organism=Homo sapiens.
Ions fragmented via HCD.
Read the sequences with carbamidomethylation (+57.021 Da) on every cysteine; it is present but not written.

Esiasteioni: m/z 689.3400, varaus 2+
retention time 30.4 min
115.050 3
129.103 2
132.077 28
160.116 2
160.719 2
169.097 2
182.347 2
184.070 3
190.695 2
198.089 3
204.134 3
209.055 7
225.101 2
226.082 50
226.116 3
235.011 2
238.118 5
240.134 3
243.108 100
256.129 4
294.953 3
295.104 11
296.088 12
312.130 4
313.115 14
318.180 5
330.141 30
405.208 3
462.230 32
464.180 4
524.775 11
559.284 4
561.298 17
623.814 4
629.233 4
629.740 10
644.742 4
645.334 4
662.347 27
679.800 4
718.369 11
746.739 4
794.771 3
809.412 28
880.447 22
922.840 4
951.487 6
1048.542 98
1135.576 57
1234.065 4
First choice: NQSPAAFTVGSNGK (confidence 0.99)
PTMs: none | Monoisotopic mass: 1376.6684 Da | Precursor error: -2.2 ppm | Cleavages seen: 11 of 13 | Protein match: Nuclear pore complex protein Nup153 (NUP153, P49790) | Protein's organism: Homo sapiens | Precursor neutral mass: 1376.665 Da | Order taken from the database: N1-Q2, G13-K14
Fragment assignments: 243.108 [b2]; 1048.542 [y11]; 1135.576 [y12]; 226.082 [b2-NH3]; 462.230 [y5]; 330.141 [b3]; 809.412 [y8]; 662.347 [y7]; 880.447 [y9]; 561.298 [y6]; 313.115 [b3-NH3]; 524.775 [y11++]; 951.487 [y10]; 318.180 [y3]; 238.118 [SPA-H2O internal]; 559.284 [y12-H2O++]; 312.130 [b3-H2O]; 623.814 [y13-NH3++]; 256.129 [SPA internal]; 240.134 [PAA internal]; 204.134 [y2]; 405.208 [y4]; 225.101 [b2-H2O]; 169.097 [PA internal]; 129.103 [y1-H2O]